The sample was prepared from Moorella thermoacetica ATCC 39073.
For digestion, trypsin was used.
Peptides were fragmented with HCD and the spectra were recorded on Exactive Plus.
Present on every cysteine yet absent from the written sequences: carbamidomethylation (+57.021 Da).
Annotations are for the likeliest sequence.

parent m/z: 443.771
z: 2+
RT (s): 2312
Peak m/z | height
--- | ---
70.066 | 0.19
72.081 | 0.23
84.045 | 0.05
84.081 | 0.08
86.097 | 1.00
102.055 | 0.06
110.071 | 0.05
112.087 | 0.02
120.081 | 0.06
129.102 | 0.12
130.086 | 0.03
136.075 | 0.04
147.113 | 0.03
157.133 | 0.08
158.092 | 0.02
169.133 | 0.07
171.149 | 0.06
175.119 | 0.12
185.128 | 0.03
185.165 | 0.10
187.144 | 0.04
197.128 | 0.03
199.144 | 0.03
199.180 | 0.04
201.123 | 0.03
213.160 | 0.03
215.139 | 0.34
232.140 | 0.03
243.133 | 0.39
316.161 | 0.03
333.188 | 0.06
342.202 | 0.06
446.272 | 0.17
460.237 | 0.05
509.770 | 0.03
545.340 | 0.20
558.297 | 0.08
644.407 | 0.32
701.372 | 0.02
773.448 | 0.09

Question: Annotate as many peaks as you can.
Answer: 72.08 [imm. V], 84.05 [imm. E-H2O], 86.10 [imm. L/I], 102.06 [imm. E], 112.09 [imm. R-NH3], 158.09 [y1-NH3], 171.15 [internal VV-CO], 175.12 [y1], 185.17 [internal VL-CO], 199.14 [internal VV], 213.16 [internal VL], 215.14 [a2], 232.14 [y2], 243.13 [b2], 316.16 [y3-NH3], 333.19 [y3], 342.20 [b3], 446.27 [y4], 545.34 [y5], 644.41 [y6], 773.45 [y7]

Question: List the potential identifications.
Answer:
- IEVVLTGR | very high, 99%

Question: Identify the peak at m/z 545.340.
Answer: The peak at m/z 545.340 is the ion y5, which here means the last 5 residues (VLTGR), charge 1+.

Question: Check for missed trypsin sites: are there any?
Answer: The peptide contains none.

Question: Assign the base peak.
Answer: The peak at m/z 86.097 comes from imm. L/I, that is, the immonium ion of leucine or isoleucine.